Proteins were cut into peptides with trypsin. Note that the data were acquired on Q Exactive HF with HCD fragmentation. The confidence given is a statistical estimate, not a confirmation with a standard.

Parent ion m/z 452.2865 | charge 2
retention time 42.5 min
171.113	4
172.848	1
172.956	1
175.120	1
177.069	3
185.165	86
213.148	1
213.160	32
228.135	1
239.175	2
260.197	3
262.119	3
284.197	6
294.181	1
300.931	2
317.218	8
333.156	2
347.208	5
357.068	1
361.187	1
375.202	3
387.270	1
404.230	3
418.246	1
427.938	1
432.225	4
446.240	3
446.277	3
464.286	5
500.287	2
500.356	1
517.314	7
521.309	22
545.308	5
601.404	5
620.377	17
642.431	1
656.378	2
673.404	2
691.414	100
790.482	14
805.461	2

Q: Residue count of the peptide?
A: It has 9 residues.

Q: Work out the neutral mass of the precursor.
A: Computed: 902.558 Da. Method: (m/z − 1.00728) × 2.

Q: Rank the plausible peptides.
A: LVAVGFGIK
Probability correct: 0.99

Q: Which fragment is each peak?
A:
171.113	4 int VA
172.848	1 n/a
172.956	1 n/a
175.120	1 n/a
177.069	3 n/a
185.165	86 a2
213.148	1 n/a
213.160	32 b2
228.135	1 int AVG
239.175	2 n/a
260.197	3 y2
262.119	3 int GFG
284.197	6 b3
294.181	1 n/a
300.931	2 n/a
317.218	8 y3
333.156	2 n/a
347.208	5 n/a
357.068	1 n/a
361.187	1 int VGFG
375.202	3 int AVGF
387.270	1 n/a
404.230	3 n/a
418.246	1 n/a
427.938	1 n/a
432.225	4 n/a
446.240	3 n/a
446.277	3 y4-H2O
464.286	5 y4
500.287	2 n/a
500.356	1 n/a
517.314	7 n/a
521.309	22 y5
545.308	5 n/a
601.404	5 n/a
620.377	17 y6
642.431	1 n/a
656.378	2 n/a
673.404	2 n/a
691.414	100 y7
790.482	14 y8
805.461	2 n/a

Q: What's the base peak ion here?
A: That peak, m/z 691.414, is y7: the last 7 residues (AVGFGIK), charge 1+.